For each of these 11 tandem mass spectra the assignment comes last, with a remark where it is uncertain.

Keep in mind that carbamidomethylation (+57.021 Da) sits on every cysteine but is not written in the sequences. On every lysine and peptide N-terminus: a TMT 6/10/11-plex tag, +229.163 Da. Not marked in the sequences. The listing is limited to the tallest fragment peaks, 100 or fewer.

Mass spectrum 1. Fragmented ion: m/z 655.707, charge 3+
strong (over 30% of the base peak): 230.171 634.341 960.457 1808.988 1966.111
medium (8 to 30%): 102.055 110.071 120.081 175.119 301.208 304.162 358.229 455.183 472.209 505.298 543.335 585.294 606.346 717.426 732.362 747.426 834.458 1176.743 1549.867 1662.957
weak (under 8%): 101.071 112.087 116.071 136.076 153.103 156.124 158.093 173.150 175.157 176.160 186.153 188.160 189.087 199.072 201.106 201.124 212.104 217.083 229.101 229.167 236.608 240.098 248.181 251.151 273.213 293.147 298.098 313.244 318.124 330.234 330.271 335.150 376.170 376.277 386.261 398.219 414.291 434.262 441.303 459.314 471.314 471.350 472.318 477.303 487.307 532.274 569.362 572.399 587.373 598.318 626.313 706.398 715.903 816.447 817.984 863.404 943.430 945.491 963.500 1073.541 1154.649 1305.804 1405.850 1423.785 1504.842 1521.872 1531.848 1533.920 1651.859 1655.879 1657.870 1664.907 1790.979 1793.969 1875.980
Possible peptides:
  ALEYLKQEVEER - 0.90
Identified fragments: 230.17 whole tag; 175.12 y1; 102.06 imm(E); 304.16 y2; 543.34 b3; 301.21 b1; 717.43 b8^2; 1176.74 b6; 101.07 imm(Q); 273.21 a1; 158.09 y1-NH3; 706.40 b4; 136.08 imm(Y); 414.29 b2; 1664.91 y11; 112.09 imm(R-NH3); 532.27 y4

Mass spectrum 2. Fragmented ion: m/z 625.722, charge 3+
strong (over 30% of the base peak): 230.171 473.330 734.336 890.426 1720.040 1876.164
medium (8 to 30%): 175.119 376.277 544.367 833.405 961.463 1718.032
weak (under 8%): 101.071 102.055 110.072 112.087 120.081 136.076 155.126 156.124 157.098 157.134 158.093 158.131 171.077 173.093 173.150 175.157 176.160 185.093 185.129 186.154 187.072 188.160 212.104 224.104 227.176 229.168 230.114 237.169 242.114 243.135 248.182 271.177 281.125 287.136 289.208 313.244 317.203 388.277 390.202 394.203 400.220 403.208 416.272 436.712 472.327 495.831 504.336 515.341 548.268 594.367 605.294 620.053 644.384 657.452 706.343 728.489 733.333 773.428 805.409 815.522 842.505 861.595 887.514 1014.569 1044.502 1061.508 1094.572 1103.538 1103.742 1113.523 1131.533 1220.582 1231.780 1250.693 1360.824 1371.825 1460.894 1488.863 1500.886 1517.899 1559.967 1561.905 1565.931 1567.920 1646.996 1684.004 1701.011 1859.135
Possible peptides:
  SVVEEIQKQK - 0.90
Identified fragments: 230.17 whole tag; 376.28 y1; 317.20 b1; 416.27 b2; 773.43 b5; 644.38 b4; 515.34 b3; 504.34 y2; 101.07 imm(Q); 1231.78 y6; 102.06 imm(E); 1014.57 b7; 1360.82 y7; 289.21 a1; 620.05 precursor-NH3^3; 388.28 a2; 1371.83 b8; 861.60 y3

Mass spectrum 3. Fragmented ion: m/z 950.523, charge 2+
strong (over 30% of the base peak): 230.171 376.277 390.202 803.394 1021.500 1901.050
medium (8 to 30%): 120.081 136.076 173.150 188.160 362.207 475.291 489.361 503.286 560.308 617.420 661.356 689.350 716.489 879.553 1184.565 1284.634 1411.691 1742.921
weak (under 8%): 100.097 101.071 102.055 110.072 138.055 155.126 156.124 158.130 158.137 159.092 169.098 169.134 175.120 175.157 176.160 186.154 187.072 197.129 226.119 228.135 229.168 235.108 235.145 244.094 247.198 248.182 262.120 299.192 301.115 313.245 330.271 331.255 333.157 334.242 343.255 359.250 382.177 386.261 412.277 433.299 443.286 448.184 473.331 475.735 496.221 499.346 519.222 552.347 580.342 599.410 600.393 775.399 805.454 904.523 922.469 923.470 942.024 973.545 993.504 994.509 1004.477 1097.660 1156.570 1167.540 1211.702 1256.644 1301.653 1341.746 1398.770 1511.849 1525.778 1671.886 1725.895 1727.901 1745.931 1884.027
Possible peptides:
  CIGENFAYVQIK - 0.99
Identified fragments: 230.17 whole tag; 390.20 b1; 376.28 y1; 1021.50 b7; 803.39 b5; 362.21 a1; 617.42 y3; 489.36 y2; 1184.57 b8; 689.35 b4; 503.29 b2; 716.49 y4; 136.08 imm(Y); 879.55 y5; 475.29 a2; 560.31 b3; 120.08 imm(F); 1411.69 b10; 661.36 a4; 1156.57 a8; 600.39 y3-NH3; 1211.70 y8; 1097.66 y7; 775.40 a5; 333.16 NFA internal; 101.07 imm(Q); 228.14 VQ internal; 262.12 NF internal; 1004.48 b7-NH3; 599.41 y3-H2O; 235.11 AY internal; 382.18 FAY internal; 102.06 imm(E); 301.12 GEN internal; 993.50 a7; 187.07 GE internal; 1167.54 b8-NH3; 359.25 y1-NH3; 496.22 NFAY internal; 448.18 GENF internal; 244.09 EN internal

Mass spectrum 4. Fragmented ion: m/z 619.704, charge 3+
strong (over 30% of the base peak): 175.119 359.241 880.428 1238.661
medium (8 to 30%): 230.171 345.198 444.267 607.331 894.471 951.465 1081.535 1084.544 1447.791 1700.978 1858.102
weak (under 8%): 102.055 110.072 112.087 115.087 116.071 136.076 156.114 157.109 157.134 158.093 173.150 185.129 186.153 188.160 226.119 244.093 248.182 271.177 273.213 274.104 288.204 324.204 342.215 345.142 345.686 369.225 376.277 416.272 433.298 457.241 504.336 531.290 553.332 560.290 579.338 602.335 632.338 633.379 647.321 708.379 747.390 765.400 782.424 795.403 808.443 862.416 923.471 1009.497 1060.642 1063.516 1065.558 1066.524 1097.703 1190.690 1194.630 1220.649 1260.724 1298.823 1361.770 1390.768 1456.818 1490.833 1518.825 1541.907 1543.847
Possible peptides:
  SQDSLPQKNIIR - 0.90
Identified fragments: 175.12 y1; 230.17 whole tag; 271.18 y2-NH3; 158.09 y1-NH3; 560.29 b3; 112.09 imm(R-NH3); 288.20 y2; 647.32 b4; 1456.82 b9; 1097.70 y7; 157.11 y1-H2O

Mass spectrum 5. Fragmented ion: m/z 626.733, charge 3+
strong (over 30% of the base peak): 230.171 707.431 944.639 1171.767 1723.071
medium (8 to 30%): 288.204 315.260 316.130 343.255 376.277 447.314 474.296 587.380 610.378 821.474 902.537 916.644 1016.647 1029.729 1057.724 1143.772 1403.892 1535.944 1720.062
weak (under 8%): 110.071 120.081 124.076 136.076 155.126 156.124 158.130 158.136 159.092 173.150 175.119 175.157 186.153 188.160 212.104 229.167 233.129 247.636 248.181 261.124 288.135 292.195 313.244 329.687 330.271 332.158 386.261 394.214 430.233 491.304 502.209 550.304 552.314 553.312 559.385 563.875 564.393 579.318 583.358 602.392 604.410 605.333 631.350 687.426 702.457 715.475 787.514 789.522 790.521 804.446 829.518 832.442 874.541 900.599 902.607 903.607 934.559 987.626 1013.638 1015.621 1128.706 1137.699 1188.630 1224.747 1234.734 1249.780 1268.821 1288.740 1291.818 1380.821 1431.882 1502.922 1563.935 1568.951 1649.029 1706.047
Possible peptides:
  IMLKLNPYAK - 0.99
Identified fragments: 230.17 whole tag; 707.43 y4; 1171.77 b6; 944.64 b4; 376.28 y1; 447.31 y2; 343.26 b1; 474.30 b2; 315.26 a1; 1057.72 b5; 1143.77 a6; 1403.89 a8; 821.47 y5; 916.64 a4; 587.38 b3; 1535.94 y9; 610.38 y3; 1029.73 a5; 934.56 y6; 1431.88 b8; 136.08 imm(Y); 1291.82 y7; 1268.82 b7; 1502.92 b9; 602.39 MLK internal; 715.48 MLKL internal; 559.39 a3; 804.45 y5-NH3

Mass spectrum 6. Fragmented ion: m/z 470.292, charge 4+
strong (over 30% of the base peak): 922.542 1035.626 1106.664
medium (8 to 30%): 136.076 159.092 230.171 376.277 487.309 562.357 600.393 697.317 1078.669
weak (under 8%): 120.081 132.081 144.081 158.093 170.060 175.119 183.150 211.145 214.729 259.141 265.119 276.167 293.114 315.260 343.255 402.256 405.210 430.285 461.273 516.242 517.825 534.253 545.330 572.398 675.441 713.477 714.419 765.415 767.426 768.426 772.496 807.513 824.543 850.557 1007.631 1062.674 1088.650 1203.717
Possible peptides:
  YKGDLAPLWK - 0.99
Identified fragments: 922.54 b4; 1106.66 b6; 1035.63 b5; 562.36 y2; 376.28 y1; 1078.67 a6; 159.09 imm(W); 136.08 imm(Y); 230.17 whole tag; 545.33 y2-NH3; 183.15 PL-CO internal; 675.44 y3; 1007.63 a5; 1203.72 b7; 211.15 PL internal; 772.50 y4; 807.51 b3; 1088.65 b6-H2O

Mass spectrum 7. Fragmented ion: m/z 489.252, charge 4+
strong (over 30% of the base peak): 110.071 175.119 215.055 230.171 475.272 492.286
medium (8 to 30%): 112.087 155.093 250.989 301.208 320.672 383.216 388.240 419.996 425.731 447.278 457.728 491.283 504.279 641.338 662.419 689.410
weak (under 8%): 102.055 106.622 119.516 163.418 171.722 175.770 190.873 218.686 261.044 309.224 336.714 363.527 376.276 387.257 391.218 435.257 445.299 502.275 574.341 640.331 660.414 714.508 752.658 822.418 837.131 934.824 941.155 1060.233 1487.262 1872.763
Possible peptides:
  ASSVNQMRPGEGQAHR - 0.65
Identified fragments: 110.07 imm(H); 475.27 b3; 230.17 whole tag; 175.12 y1; 112.09 imm(R-NH3); 383.22 y3; 447.28 a3; 388.24 b2; 301.21 b1; 102.06 imm(E); 574.34 b4

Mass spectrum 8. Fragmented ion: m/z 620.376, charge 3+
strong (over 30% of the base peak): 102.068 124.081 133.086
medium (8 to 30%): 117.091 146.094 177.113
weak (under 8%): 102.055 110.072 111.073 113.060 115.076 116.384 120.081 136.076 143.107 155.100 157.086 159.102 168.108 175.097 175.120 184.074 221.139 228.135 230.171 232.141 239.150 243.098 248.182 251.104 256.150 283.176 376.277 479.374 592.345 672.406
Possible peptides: no reliable match

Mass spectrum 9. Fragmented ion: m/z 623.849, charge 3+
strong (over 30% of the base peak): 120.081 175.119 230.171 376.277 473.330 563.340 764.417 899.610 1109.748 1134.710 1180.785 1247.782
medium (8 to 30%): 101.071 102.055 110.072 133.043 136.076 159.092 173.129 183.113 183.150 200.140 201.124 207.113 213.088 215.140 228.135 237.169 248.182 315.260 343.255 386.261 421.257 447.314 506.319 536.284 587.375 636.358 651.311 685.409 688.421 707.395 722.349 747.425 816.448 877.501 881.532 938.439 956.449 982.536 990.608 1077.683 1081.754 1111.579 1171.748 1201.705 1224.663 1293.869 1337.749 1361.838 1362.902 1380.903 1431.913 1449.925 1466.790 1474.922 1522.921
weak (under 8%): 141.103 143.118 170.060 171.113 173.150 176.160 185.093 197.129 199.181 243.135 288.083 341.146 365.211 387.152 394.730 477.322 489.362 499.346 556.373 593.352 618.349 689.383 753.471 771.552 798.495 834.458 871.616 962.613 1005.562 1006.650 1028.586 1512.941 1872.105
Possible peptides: no peptide assigned

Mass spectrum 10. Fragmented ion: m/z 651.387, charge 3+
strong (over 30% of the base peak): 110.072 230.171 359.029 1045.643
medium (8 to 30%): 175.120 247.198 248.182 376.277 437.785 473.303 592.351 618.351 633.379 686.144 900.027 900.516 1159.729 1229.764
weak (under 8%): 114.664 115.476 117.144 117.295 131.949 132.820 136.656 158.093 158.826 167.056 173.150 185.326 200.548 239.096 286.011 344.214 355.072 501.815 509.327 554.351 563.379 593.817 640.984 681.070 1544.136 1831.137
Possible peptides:
  GKAGTATLAMSEK - 0.60
Identified fragments: 230.17 whole tag; 1045.64 b7; 376.28 y1; 1229.76 b9; 592.35 y3

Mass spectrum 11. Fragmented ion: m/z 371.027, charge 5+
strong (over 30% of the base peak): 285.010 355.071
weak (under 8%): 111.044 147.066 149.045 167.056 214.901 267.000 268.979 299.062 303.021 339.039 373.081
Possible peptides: not identified

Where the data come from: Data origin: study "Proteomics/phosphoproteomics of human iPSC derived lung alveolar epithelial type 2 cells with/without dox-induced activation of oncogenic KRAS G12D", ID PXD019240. The sample derives from Homo sapiens. For digestion, trypsin was used. The data come from Q Exactive HF-X. Multiply charged fragments may be listed at their singly charged m/z, since the data were charge-deconvoluted.